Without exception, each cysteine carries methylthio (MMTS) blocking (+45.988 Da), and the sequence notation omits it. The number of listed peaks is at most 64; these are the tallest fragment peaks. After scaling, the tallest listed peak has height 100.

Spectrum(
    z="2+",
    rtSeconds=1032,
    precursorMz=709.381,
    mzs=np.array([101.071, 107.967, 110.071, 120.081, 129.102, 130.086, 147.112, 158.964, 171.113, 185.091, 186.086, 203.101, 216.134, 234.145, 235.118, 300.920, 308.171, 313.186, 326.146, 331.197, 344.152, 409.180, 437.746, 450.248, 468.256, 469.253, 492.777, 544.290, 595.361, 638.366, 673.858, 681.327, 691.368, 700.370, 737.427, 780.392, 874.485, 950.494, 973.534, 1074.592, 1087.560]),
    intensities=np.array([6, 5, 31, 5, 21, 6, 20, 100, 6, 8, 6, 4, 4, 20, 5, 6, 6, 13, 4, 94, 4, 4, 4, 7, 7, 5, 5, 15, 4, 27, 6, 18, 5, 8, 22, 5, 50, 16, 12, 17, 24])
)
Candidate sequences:
1) ANGTTVHVGIHPSK 99%
Elemental formula: C61H100N20O19
Theoretical neutral mass: 1416.7474 Da
Explained intensity: 75%
Cleavages seen: 10 of 13
Residues the ladder does not order: G3-T4, T5-V6, G9-I10
Labelled peaks:
147.11 → y1 +K
234.15 → y2 +S
331.20 → y3 +P
468.26 → y4 +H
638.37 → y6 +GI
737.43 → y7 +V
874.49 → y8 +H
437.75 → y8^2+
1074.59 → y10 +TV
673.86 → y13^2+ +NGT
186.09 → b2 +AN
344.15 → b4 +GT
681.33 → b7 +TVH
780.39 → b8 +V
950.49 → b10 +GI
1087.56 → b11 +H
544.29 → b11^2+
129.10 → y1-H2O
130.09 → y1-NH3
216.13 → y2-H2O
313.19 → y3-H2O
450.25 → y4-H2O
326.15 → b4-H2O
700.37 → parent-H2O^2+
171.11 → internal-GI
185.09 → internal-PS
203.10 → internal-TT
235.12 → internal-HP
308.17 → internal-GIH
110.07 → immonium H

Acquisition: Species of origin: Homo sapiens. Conditions of this sample: strain: HEK293T; material: cells (anti-FLAG immunoprecipitate); time: 48 h after transfection; extract: glycine eluate, trypsin digest. For digestion, trypsin was used. Fragmentation by HCD; spectra measured on Q Exactive.